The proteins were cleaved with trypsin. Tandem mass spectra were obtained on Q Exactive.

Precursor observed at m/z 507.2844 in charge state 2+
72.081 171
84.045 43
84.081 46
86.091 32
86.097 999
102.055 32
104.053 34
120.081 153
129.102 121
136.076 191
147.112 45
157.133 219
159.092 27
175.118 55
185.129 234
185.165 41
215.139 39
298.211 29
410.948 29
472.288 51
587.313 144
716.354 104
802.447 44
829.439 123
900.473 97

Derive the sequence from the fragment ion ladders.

The precursor appears at m/z 507.2844 with charge 2+; its neutral mass is 1012.554 Da.

Stepping through the y ions from the C-terminus, beginning from water plus a proton (19.018):
y1 175.118: +156.100 = R
y(n) 472.288: +297.170 = a gap of unknown composition
y(n) 587.313: +115.025 = D
y(n) 716.354: +129.041 = E
y(n) 829.439: +113.085 = L/I
y(n) 900.473: +71.034 = A
The whole peptide (MH+) lies 113.09 above the last y ion, matching L/I

Here is the b series, read from the N-terminus and starting from a proton (1.007):
b2 185.129: +184.122 = tentatively A + L/I, order unknown
b3 298.211: +113.082 = L/I

The steps fix LALED<gap 297.170>R, where a mass stands for residues that they leave open. I and L are not distinguished.

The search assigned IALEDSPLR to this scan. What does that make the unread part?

The gap of 297.170 is SPL, calculated 297.169.
The whole peptide comes to 1012.555 Da, against 1012.554 measured.

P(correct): 0.99
Fragment matches: 86.097 [Imm-L/I]; 185.129 [b2]; 157.133 [a2]; 587.313 [y5]; 829.439 [y7]; 716.354 [y6]; 900.473 [y8]; 175.118 [y1]; 472.288 [y4]; 84.045 [Imm-E-18]; 102.055 [Imm-E]; 298.211 [b3]